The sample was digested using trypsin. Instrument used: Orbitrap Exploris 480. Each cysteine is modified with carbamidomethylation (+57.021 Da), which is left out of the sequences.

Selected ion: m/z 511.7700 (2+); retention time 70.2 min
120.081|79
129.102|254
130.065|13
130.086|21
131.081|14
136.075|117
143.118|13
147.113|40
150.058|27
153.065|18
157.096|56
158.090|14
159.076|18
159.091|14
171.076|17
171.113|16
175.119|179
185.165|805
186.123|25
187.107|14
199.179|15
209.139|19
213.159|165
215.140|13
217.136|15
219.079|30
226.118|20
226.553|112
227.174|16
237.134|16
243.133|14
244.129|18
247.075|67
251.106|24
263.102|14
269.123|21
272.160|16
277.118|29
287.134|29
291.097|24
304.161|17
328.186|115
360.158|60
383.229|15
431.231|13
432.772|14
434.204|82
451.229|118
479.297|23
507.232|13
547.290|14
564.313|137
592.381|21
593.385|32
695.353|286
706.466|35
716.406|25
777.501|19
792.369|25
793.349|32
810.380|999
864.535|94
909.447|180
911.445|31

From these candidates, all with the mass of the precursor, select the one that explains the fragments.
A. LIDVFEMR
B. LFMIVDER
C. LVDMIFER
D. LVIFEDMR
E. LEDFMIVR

Choice C (LVDMIFER).

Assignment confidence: secure, 99%
Peak labels: {"120.081": "imm(F)", "158.090": "y1-NH3", "175.119": "y1", "185.165": "a2", "213.159": "b2", "219.079": "DM-CO internal", "247.075": "DM internal", "277.118": "FE internal", "287.134": "y2-NH3", "304.161": "y2", "328.186": "b3", "360.158": "DMI internal", "434.204": "y3-NH3", "451.229": "y3", "547.290": "y4-NH3", "564.313": "y4", "695.353": "y5", "792.369": "y6-H2O", "793.349": "y6-NH3", "810.380": "y6", "909.447": "y7"}